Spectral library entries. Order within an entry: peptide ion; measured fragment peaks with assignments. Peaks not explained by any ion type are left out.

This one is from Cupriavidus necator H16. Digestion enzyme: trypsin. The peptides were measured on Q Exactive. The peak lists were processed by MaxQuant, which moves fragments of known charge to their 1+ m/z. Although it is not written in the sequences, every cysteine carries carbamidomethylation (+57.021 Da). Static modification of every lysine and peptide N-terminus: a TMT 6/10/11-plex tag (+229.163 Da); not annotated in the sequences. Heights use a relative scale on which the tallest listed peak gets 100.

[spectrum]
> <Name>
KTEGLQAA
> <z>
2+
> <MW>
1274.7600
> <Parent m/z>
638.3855
m/z  Abundance %  Ion
101.072  10  Q immonium
161.093  5  y2
230.171  26  whole tag
271.141  8  y3-H2O
272.124  3  y3-NH3
559.435  5  a1
587.430  9  b1
660.483  3  a2
688.478  6  b2
789.527  11  a3
817.520  26  b3
846.547  5  a4
874.543  44  b4
959.632  61  a5
987.626  52  b5
1087.691  49  a6
1097.673  2  b6-H2O
1115.685  100  b6
1158.728  5  a7
1186.722  23  b7
1275.767  99  parent
Reliability: very high

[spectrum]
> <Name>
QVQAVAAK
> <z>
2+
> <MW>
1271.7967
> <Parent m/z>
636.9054
m/z  Abundance %  Ion
101.072  5  Q immonium
230.171  51  whole tag
330.235  10  a1
358.230  29  b1
376.277  23  y1
429.305  4  a2
447.314  10  y2
457.299  11  b2
518.352  17  y3
585.357  12  b3
617.419  8  y4
656.394  13  b4
688.458  10  y5
755.463  11  b5
816.516  8  y6
826.500  9  b6
897.536  4  b7
915.586  8  y7
1272.807  100  parent
Reliability: very high